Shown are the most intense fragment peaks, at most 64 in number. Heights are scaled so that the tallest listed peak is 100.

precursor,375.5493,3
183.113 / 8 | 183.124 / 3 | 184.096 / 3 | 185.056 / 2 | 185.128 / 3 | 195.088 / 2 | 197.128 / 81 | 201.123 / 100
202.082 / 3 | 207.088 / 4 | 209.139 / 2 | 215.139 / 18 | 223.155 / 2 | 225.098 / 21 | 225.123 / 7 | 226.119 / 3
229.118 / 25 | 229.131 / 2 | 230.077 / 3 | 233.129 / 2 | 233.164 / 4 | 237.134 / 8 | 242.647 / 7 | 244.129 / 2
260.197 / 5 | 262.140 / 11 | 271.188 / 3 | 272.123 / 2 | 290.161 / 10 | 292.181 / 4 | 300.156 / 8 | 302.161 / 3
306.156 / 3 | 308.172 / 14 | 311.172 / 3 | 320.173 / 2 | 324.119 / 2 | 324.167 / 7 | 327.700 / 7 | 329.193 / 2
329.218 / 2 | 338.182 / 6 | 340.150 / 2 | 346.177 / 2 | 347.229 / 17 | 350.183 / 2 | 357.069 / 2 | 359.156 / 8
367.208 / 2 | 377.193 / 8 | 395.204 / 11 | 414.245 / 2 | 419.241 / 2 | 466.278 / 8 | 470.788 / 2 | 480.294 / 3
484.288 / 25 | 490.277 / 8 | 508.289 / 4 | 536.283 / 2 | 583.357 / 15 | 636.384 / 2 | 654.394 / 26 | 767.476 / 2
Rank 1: EIDLAVHSLK
Est. probability: 99%
Theoretical neutral mass: 1123.6237 Da
Error: +2.1 ppm
Bond coverage: 6 of 9
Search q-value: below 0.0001
Observed mass: 1123.626 Da
Order taken from the database: E1-D3, L9-K10
Peak identities:
m/z 215.139: a(2)
m/z 225.123: b(2)-H2O
m/z 242.647: y(4)^2
m/z 260.197: y(2)
m/z 292.181: y(5)^2
m/z 300.156: int DLA
m/z 306.156: int VHS-H2O
m/z 308.172: int AVH
m/z 320.173: int HSL-H2O
m/z 324.167: int VHS
m/z 327.700: y(6)^2
m/z 329.218: y(3)-H2O
m/z 338.182: int HSL
m/z 340.150: b(3)-H2O
m/z 347.229: y(3)
m/z 395.204: int AVHS
m/z 466.278: y(4)-H2O
m/z 484.288: y(4)
m/z 583.357: y(5)
m/z 636.384: y(6)-H2O
m/z 654.394: y(6)
m/z 767.476: y(7)

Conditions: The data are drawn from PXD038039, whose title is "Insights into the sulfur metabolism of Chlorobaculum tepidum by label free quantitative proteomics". Origin (species): Chlorobaculum tepidum TLS. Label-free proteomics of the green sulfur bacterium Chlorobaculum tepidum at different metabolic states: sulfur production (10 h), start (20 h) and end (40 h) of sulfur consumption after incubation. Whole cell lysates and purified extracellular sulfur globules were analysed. Sample details: material: whole cell lysate; time: 40 hours post incubation. Digest: trypsin. Fragmentation by HCD.